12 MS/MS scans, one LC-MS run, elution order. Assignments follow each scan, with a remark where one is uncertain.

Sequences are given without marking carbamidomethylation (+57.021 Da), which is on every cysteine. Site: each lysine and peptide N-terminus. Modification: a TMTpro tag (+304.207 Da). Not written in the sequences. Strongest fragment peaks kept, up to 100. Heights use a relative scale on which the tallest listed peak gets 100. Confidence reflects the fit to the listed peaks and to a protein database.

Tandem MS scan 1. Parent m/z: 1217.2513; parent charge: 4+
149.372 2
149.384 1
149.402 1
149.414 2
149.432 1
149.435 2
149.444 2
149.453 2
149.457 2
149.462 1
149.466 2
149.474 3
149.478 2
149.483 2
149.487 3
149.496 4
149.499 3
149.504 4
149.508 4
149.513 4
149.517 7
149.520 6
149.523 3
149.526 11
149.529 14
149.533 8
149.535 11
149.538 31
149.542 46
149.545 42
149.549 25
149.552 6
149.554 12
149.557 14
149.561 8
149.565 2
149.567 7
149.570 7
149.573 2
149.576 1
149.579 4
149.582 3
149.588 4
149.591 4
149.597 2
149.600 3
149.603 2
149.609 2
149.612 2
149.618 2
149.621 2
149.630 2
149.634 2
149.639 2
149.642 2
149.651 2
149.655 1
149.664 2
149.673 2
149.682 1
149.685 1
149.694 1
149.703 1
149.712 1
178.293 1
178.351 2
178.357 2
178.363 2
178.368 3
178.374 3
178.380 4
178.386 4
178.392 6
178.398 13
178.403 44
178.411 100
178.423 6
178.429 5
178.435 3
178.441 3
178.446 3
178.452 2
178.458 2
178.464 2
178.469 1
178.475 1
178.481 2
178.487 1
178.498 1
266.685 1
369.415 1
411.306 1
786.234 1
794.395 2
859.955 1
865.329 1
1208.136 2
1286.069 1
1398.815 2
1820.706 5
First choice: no confident match

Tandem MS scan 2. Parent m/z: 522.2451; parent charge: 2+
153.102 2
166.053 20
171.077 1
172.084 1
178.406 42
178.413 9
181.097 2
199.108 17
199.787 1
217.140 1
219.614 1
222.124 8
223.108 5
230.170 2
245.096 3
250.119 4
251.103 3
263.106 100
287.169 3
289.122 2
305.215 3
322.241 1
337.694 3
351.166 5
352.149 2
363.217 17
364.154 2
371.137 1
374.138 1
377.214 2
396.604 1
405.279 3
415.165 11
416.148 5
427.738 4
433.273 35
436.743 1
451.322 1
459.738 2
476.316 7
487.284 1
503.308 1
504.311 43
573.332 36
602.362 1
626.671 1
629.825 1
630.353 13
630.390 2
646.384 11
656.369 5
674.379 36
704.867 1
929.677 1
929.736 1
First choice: none found

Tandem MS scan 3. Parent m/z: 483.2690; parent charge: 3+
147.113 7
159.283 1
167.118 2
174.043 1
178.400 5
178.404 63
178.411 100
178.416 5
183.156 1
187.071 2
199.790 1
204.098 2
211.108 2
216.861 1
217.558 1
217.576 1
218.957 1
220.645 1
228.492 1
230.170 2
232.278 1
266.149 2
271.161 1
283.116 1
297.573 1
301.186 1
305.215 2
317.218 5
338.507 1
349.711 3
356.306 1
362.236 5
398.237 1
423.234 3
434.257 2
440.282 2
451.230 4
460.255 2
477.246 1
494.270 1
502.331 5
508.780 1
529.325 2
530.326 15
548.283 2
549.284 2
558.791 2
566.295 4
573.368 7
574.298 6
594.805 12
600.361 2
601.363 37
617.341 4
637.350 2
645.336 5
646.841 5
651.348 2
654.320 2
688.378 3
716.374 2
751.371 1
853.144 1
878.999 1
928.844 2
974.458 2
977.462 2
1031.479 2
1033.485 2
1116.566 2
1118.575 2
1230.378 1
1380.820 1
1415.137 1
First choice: none found

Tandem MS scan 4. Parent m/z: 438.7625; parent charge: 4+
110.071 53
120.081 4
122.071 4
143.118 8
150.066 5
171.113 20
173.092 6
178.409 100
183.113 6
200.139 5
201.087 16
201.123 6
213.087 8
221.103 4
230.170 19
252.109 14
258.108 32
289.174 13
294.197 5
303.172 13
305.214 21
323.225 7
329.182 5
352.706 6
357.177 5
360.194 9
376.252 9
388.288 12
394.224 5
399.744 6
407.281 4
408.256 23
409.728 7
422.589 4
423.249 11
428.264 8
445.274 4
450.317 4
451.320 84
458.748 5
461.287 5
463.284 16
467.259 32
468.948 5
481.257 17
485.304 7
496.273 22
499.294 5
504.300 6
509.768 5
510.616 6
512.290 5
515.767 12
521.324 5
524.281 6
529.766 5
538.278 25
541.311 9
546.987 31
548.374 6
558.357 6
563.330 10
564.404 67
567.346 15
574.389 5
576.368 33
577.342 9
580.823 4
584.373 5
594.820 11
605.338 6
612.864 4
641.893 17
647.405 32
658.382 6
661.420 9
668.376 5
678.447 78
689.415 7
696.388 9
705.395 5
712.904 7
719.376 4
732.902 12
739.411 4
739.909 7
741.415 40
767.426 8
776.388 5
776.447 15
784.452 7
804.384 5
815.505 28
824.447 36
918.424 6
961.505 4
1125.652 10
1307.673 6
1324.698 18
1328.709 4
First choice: unassigned

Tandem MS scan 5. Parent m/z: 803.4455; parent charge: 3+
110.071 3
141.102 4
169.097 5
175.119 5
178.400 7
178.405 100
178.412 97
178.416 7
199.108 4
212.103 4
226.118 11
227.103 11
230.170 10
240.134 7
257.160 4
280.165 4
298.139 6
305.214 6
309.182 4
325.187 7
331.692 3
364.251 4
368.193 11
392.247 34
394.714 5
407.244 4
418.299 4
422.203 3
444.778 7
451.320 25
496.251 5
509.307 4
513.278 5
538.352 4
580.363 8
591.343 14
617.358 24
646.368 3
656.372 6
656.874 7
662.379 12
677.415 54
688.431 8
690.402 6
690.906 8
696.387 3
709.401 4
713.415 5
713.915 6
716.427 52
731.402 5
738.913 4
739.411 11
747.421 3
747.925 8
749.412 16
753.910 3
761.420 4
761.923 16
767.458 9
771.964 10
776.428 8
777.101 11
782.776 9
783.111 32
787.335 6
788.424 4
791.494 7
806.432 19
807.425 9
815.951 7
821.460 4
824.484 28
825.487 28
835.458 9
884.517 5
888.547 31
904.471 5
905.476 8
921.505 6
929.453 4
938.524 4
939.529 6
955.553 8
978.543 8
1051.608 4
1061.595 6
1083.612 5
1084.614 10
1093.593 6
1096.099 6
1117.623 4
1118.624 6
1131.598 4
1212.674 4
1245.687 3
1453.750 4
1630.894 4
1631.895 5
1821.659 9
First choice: no peptide assigned

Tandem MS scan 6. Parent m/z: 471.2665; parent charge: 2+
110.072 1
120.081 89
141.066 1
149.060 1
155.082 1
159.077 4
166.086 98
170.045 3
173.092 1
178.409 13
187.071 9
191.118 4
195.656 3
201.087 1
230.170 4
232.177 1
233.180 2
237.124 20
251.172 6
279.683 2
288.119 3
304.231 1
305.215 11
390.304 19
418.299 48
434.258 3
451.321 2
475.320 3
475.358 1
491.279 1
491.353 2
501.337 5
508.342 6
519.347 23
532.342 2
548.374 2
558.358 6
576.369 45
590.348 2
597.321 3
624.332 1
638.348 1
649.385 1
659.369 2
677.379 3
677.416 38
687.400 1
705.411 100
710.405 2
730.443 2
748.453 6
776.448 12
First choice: not identified

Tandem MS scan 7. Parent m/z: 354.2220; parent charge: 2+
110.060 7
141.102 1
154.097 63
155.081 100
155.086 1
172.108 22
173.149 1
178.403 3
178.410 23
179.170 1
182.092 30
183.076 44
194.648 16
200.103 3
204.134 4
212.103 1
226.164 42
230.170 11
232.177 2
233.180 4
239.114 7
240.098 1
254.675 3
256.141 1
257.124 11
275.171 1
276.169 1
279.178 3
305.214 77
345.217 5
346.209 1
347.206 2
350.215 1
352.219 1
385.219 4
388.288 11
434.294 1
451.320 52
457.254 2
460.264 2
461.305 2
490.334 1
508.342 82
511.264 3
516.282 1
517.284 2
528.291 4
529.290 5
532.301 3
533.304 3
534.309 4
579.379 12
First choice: none found

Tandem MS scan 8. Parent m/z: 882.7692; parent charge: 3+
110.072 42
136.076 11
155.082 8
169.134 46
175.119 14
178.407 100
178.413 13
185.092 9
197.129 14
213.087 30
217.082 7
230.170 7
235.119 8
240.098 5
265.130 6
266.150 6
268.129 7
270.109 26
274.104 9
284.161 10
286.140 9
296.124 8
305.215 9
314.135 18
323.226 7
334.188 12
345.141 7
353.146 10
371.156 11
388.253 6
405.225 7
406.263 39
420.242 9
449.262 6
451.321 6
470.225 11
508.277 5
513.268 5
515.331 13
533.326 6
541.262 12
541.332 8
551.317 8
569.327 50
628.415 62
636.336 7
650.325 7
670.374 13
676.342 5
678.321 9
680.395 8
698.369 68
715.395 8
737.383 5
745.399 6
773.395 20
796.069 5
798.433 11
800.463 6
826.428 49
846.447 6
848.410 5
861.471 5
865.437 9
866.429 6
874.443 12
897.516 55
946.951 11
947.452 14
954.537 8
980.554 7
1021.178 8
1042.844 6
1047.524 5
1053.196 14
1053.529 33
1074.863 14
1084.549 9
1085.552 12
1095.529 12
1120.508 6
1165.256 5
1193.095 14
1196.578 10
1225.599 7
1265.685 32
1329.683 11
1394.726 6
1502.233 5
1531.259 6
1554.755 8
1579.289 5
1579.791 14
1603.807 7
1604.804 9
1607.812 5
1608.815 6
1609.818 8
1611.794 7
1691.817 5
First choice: no reliable match

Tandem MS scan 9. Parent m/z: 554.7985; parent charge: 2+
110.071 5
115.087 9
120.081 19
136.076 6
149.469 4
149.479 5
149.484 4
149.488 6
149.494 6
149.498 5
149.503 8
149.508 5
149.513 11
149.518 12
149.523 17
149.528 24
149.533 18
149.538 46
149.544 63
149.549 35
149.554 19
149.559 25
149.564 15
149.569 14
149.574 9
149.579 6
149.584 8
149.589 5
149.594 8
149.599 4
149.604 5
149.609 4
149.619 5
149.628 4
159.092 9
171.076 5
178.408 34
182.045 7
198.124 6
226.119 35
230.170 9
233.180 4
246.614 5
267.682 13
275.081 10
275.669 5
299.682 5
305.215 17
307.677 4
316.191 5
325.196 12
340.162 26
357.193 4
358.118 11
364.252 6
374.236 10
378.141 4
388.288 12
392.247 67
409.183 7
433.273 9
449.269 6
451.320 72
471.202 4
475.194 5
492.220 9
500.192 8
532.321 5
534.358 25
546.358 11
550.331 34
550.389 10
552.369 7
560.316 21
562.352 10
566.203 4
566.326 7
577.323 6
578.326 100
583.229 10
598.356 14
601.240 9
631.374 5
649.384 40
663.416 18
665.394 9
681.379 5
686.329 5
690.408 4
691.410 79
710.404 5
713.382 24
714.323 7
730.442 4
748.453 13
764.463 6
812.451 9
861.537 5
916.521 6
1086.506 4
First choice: no peptide assigned

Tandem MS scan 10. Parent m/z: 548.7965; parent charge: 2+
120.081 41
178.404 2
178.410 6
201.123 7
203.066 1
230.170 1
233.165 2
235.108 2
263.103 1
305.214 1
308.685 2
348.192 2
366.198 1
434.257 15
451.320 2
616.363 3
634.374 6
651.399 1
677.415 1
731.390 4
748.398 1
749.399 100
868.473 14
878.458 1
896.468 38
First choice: unknown

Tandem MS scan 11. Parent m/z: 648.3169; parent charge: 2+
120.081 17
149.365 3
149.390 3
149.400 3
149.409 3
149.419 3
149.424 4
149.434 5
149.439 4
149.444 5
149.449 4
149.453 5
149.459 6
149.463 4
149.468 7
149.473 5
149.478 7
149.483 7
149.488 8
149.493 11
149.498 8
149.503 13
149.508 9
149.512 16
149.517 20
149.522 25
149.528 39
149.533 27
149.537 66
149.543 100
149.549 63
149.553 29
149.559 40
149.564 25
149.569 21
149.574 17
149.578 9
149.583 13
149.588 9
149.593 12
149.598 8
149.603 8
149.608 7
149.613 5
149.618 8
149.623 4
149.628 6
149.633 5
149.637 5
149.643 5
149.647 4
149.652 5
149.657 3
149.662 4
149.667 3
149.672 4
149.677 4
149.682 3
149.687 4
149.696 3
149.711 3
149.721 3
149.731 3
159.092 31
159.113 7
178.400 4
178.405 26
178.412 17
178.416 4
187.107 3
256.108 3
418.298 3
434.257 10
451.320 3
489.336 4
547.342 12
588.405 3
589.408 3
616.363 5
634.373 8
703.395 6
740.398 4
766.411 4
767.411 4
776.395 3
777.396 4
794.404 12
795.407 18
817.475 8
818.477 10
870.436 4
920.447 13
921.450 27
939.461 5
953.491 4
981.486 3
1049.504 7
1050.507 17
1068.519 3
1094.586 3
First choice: no peptide assigned

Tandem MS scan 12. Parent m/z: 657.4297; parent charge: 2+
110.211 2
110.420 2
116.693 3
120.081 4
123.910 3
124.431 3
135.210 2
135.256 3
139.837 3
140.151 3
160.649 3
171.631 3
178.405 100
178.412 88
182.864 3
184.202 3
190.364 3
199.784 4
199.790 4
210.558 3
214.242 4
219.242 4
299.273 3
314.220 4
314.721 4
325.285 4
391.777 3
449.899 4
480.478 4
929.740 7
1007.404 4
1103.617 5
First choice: no peptide assigned

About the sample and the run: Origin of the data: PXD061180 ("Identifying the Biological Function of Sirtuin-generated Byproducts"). Sample species: Homo sapiens. Sample details: strain: HCT116; material: cell lysate; extract: soluble fraction after 48-58 °C heat gradient; multiplexed treatments: water control, O-acetyl-ADP-ribose, ADP-ribose, nicotinamide, NAD, AMP (1 mM each). Digested with trypsin. The peptide ions were fragmented by HCD; the mass spectrometer was Orbitrap Fusion Lumos.